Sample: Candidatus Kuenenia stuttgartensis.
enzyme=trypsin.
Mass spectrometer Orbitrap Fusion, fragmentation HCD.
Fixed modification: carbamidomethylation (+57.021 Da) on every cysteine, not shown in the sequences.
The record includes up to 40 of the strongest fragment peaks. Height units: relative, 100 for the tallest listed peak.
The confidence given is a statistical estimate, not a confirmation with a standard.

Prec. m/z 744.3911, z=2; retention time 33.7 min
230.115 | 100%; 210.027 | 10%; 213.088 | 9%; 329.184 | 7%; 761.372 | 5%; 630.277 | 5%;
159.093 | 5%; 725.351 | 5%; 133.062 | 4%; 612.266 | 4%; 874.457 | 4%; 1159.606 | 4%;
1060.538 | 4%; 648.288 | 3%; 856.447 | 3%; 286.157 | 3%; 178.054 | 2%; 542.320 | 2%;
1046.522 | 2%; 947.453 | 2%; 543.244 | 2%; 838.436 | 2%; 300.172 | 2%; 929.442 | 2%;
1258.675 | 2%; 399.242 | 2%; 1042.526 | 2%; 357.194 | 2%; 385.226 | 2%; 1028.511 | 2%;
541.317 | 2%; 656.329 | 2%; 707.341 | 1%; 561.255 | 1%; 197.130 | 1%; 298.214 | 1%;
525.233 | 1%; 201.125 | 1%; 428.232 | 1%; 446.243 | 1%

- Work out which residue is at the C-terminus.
  Asparagine, symbol N.

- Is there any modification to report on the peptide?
  No modification to report.

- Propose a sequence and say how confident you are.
  ISSTDGSLIWVVPN 99%

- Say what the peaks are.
  - y(1), 133.062
- immonium W, 159.093
- int. VP, 197.130
- b(2), 201.125
- y(2)-NH3, 213.088
- y(2), 230.115
- int. WV, 286.157
- int. IW, 300.172
- y(3), 329.184
- int. WVV, 385.226
- int. IWV, 399.242
- b(6)-H2O, 543.244
- b(6), 561.255
- b(7)-H2O, 630.277
- b(7), 648.288
- b(8), 761.372
- b(9)-H2O, 856.447
- b(9), 874.457
- b(10)-H2O, 1042.526
- b(10), 1060.538
- b(11), 1159.606
- b(12), 1258.675

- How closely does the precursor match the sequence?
  Referenced to the computed m/z of 744.3907, the error is +0.6 ppm.

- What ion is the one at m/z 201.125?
  m/z 201.125 = b(2); the first 2 residues (IS), charge 1+.

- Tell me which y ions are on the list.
  y1, y2 and y3.

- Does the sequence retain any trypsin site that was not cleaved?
  Zero.